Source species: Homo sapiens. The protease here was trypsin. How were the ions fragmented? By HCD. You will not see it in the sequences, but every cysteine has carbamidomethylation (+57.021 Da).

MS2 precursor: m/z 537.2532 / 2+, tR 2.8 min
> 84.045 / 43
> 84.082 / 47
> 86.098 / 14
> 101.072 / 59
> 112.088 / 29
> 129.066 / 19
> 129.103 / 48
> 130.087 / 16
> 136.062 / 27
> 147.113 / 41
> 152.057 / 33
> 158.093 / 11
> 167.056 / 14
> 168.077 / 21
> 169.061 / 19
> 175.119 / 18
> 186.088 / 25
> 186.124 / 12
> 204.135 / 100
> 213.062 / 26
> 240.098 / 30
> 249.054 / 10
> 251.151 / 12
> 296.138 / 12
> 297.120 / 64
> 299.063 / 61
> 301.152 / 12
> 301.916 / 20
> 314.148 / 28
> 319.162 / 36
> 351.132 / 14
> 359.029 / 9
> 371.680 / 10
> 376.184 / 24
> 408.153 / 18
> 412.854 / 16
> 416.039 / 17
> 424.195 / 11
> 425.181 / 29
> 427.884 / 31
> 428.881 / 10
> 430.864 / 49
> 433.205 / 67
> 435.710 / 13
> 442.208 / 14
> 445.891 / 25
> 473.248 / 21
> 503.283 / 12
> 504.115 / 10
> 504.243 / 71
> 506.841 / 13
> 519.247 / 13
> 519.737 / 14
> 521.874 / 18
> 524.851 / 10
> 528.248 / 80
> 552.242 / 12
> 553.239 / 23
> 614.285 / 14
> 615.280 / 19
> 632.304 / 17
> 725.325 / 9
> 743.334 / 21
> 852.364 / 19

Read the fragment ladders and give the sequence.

The precursor sits at m/z 537.2532 with charge 2+, so the neutral mass is 1072.492 Da.

y series, C-terminal end first, starting from the mass of water plus a proton (19.018):
y1 147.113: +128.095 = K
y2 204.135: +57.022 = G
y3 319.162: +115.027 = D
y4 376.184: +57.022 = G
y5 433.205: +57.021 = G
y6 504.243: +71.038 = A
y7 632.304: +128.061 = Q
Subtract the last y ion from the whole peptide (MH+): 441.20 = an unassigned stretch

From the N-terminus, the b series, with one proton (1.007) as its origin:
b2 186.088: +185.081 = a gap, perhaps A + N, or G + Q
b3 314.148: +128.060 = Q
b4 442.208: +128.060 = Q

Partial sequence: {185.081}QQQAGGDGK.

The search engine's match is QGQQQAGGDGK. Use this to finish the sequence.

185.081 Da is QG, whose residues add up to 185.080.
Its calculated mass is 1072.490 Da, and the precursor gives 1072.492.

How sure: confident, 99%
Peaks accounted for: 84.045 (imm Q-NH3), 84.082 (imm K-NH3), 101.072 (a1), 129.066 (int AG), 129.103 (y1-H2O), 130.087 (y1-NH3), 147.113 (y1), 158.093 (a2), 168.077 (b2-H2O), 169.061 (b2-NH3), 186.088 (b2), 186.124 (y2-H2O), 204.135 (y2), 296.138 (b3-H2O), 297.120 (b3-NH3), 301.152 (y3-H2O), 314.148 (b3), 319.162 (y3), 371.680 (y8-H2O++), 376.184 (y4), 424.195 (b4-H2O), 425.181 (b4-NH3), 433.205 (y5), 435.710 (y9-H2O++), 442.208 (b4), 504.243 (y6), 528.248 (precursor-H2O++), 553.239 (b5-NH3), 615.280 (y7-NH3), 632.304 (y7), 743.334 (y8-NH3), 852.364 (b9-H2O)